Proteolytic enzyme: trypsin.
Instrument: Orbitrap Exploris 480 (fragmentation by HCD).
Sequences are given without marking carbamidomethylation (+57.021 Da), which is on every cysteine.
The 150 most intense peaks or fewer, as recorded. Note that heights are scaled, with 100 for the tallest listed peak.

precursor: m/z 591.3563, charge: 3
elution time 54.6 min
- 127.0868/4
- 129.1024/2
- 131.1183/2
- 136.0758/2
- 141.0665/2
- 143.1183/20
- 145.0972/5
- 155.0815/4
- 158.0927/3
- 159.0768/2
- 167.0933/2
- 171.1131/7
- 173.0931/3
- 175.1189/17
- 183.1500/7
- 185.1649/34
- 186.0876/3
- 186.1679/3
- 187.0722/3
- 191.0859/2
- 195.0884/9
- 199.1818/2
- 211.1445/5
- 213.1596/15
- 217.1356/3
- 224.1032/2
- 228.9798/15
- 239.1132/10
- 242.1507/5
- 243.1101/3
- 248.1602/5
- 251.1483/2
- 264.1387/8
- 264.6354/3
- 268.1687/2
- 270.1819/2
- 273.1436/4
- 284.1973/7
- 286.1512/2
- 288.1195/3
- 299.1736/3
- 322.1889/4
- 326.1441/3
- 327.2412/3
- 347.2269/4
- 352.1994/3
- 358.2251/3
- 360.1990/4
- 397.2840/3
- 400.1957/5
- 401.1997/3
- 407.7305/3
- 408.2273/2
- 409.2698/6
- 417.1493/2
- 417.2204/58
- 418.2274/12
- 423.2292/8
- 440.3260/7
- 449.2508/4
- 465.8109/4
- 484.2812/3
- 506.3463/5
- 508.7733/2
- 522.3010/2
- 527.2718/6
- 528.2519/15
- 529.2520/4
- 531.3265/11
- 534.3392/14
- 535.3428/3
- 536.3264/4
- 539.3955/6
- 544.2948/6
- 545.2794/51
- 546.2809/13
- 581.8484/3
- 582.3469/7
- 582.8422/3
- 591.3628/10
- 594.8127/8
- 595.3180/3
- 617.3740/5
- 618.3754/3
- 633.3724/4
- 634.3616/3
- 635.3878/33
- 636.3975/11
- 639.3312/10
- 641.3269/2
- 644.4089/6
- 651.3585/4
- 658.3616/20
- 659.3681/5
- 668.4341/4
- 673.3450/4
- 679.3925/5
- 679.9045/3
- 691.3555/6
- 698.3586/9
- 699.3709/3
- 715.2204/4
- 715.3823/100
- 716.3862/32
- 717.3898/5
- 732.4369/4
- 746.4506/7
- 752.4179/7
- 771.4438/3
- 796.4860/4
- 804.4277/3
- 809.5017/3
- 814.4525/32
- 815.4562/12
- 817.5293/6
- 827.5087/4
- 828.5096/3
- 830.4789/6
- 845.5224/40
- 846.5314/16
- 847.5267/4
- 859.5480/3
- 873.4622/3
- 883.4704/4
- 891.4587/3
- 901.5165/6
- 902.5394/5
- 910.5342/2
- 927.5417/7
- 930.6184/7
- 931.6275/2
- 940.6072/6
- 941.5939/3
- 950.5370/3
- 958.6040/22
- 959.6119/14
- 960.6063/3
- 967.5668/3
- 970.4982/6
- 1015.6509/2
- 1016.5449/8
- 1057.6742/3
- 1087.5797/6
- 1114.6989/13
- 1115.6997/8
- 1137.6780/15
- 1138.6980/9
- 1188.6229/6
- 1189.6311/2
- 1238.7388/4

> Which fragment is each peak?
143.12: internal GL-CO, 158.09: y1-NH3, 171.11: internal GL, 175.12: y1, 183.15: internal PL-CO, 185.16: a2, 186.09: internal QG, 186.17: a2 iso1, 211.14: internal PL, 213.16: b2, 239.11: internal HT, 242.15: internal LQ, 243.11: internal QGG, 251.15: internal IH, 270.18: internal LVG, 273.14: y5(2+), 284.20: b3, 286.15: y2-NH3, 299.17: internal GLQ, 322.19: internal AIH, 352.20: internal IHT, 360.20: y3, 397.28: b4, 400.20: y4-NH3, 401.20: y4-NH3 iso1, 407.73: y8(2+), 417.22: y4, 418.23: y4 iso1, 449.25: internal IHTP, 506.35: a5, 528.25: y5-NH3, 529.25: y5-NH3 iso1, 534.34: b5, 535.34: b5 iso1, 545.28: y5, 546.28: y5 iso1, 617.37: b6-H2O, 618.38: b6-H2O iso1, 635.39: b6, 658.36: y6, 659.37: y6 iso1, 679.39: y13-H2O(2+), 698.36: y7-NH3, 715.38: y7, 716.39: y7 iso1, 717.39: y7 iso2, 732.44: b7, 771.44: y15-H2O(2+), 814.45: y8, 815.46: y8 iso1, 817.53: a8, 827.51: b8-H2O, 828.51: b8-H2O iso1, 845.52: b8, 846.53: b8 iso1, 927.54: y9, 930.62: a9, 931.63: a9 iso1, 958.60: b9, 959.61: b9 iso1, 1057.67: b10, 1114.70: b11, 1115.70: b11 iso1, 1137.68: y11

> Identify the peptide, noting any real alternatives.
VIAIHTPLLVGLQGGQR, almost certain

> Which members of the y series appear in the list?
y1, y3, y4, y5, y6, y7, y8, y9 and y11.

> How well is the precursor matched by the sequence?
The calculated m/z comes out at 591.3562, for an error of +0.1 ppm.

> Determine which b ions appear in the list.
b2, b3, b4, b5, b6, b7, b8, b9, b10 and b11.

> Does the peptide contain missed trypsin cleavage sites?
None present.